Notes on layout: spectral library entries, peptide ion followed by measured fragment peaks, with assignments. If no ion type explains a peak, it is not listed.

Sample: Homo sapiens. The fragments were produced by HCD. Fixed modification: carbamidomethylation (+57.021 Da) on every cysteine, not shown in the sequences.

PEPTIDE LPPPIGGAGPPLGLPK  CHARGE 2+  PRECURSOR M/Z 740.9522
129.103 29 y1-H2O
147.114 8 y1
183.150 88 a2
195.115 7 internal-PP
211.145 37 b2
226.156 30 y2-H2O
244.167 100 y2
308.198 14 b3
414.272 9 y4
478.307 9 internal-PPLGL
721.461 15 y7
778.481 29 y8
963.575 31 y11
1096.656 12 a13
1124.655 10 b13
1173.700 38 y13
1270.752 98 y14
Match probability: 99%

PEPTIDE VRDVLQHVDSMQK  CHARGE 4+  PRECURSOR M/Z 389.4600
110.073 19 H immonium
129.104 23 y1-H2O
130.088 10 y1-NH3
147.114 10 y1
239.153 25 b2-NH3
256.179 11 b2
257.162 10 y2-H2O
258.147 22 y2-NH3
275.174 7 y2
343.212 33 a3
371.207 100 b3
422.707 20 y7++
424.745 10 b7++
442.282 24 a4
470.276 71 b4
477.731 22 y8-H2O++
478.227 23 y8-NH3++
493.248 21 y4
531.793 10 b9++
566.300 35 b10-H2O++
608.276 25 y5
707.346 23 y6
711.423 15 b6
844.404 11 y7
Match probability: 99%

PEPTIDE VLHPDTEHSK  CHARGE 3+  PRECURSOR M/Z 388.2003
110.071 85 H immonium
129.102 44 y1-H2O
130.086 16 y1-NH3
147.113 25 y1
185.165 42 a2
213.087 12 internal-PD
223.155 37 internal-LH-CO
225.098 13 internal-HS
234.144 29 y2
235.119 17 internal-HP
251.150 86 internal-LH
317.482 13 y8+++
350.218 23 b3
353.192 14 y3-H2O
371.204 39 y3
407.190 31 y7++
466.714 15 y8-H2O++
475.720 14 y8++
580.235 28 internal-PDTEH
601.294 32 y5
667.264 11 internal-PDTEHS
716.319 32 y6
795.363 20 y7-H2O
813.372 100 y7
Match probability: 99%